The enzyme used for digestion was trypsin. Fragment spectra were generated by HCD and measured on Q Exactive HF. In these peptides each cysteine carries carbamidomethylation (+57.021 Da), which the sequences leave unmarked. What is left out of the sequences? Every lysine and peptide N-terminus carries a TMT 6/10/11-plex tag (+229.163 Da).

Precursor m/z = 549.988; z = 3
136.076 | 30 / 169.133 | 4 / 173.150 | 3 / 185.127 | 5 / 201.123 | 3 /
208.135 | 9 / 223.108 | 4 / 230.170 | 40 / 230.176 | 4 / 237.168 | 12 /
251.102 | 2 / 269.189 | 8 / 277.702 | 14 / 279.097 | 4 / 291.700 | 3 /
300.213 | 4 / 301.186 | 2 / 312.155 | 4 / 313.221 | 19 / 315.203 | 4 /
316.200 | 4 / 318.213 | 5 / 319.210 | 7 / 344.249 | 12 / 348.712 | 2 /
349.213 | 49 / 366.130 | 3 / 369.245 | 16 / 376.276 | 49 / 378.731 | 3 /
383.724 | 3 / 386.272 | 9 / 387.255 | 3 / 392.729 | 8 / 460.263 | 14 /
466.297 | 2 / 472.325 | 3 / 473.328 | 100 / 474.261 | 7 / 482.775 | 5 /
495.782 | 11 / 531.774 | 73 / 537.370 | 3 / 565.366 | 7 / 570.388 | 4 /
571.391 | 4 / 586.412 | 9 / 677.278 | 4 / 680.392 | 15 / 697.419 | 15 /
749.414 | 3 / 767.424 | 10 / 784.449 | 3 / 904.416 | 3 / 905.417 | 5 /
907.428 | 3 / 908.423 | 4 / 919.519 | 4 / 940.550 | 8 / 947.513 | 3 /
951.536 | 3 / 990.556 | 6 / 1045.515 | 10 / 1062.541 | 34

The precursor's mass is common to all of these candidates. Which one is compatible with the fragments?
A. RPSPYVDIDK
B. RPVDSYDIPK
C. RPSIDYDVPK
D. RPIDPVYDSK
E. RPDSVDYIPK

The answer is B, RPVDSYDIPK.

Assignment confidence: 0.99
Fragment annotation: {"376.276": "y1", "473.328": "y2", "237.168": "y2²⁺", "586.412": "y3", "951.536": "y6", "386.272": "b1", "291.700": "b3²⁺", "697.419": "b4", "349.213": "b4²⁺", "784.449": "b5", "392.729": "b5²⁺", "947.513": "b6", "474.261": "b6²⁺", "1062.541": "b7", "531.774": "b7²⁺", "466.297": "b2-NH3", "565.366": "b3-NH3", "680.392": "b4-NH3", "767.424": "b5-NH3", "383.724": "b5-H2O²⁺", "1045.515": "b7-NH3", "919.519": "a6", "223.108": "int. SY-CO", "251.102": "int. SY", "279.097": "int. YD", "312.155": "int. PVD", "366.130": "int. DSY", "677.278": "int. PVDSYD", "136.076": "imm Y", "230.170": "whole tag"}